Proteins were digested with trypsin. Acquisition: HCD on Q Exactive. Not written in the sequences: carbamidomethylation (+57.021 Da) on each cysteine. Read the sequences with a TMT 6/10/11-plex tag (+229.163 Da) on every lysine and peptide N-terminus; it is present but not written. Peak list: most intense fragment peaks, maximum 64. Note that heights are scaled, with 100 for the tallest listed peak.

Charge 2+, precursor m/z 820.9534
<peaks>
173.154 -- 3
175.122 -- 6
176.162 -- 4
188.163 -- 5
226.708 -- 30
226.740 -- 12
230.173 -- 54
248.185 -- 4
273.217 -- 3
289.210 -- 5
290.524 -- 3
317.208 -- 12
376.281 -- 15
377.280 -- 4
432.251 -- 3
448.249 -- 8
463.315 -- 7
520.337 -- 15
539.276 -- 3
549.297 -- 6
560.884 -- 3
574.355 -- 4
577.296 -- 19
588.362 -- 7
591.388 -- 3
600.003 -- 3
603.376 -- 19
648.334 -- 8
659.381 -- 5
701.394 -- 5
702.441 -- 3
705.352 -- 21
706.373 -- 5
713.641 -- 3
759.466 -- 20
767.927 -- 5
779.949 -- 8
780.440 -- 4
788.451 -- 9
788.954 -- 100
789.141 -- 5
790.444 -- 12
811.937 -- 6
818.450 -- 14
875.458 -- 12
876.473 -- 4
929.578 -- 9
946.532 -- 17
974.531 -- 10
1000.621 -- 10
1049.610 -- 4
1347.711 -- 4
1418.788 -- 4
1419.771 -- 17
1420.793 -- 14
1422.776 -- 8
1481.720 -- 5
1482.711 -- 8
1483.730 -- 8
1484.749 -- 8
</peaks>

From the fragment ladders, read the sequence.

With m/z 820.9534 and charge 2+, the precursor has a neutral mass of 1639.892 Da.

From a start of water plus a proton (19.018), the y ions read from the C-terminal end:
y1 376.281: +357.263 = K(+229.16)
y2 463.315: +87.034 = S
y3 520.337: +57.022 = G
Taking the last y ion from MH+ leaves 1120.56 = a gap (residues unknown)

b ladder (N-terminus first), start = proton (1.007):
b1 317.208: +316.201 = S with the terminal +229.16
b2 448.249: +131.041 = M
b3 577.296: +129.047 = E
b4 648.334: +71.038 = A
b5 705.352: +57.018 = G
b6 818.450: +113.098 = L/I
b7 875.458: +57.008 = G
b8 974.531: +99.073 = V

Across the two ladders, b 974.531 to the complement of y 520.337: 147.04 = M(+15.99)

The assignment is SMEAGIGVM(+15.99)GSK, and calculation gives its mass as 1639.868 Da. The ladders do not distinguish L from I.

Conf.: 99%
Labelled peaks: intact tag = 230.173, a1 = 289.210, b1 = 317.208, y1 = 376.281, y1 13C = 377.280, b2 = 448.249, y2 = 463.315, y3 = 520.337, a3 = 549.297, b3 = 577.296, y4-CH4SO = 603.376, b4 = 648.334, y5-CH4SO = 702.441, b5 = 705.352, y6-CH4SO = 759.466, p-CH4SO^2 = 788.954, a6 = 790.444, p-H2O^2 = 811.937, b6 = 818.450, b7 = 875.458, b7 13C = 876.473, y8-CH4SO = 929.578, a8 = 946.532, b8 = 974.531, y9-CH4SO = 1000.621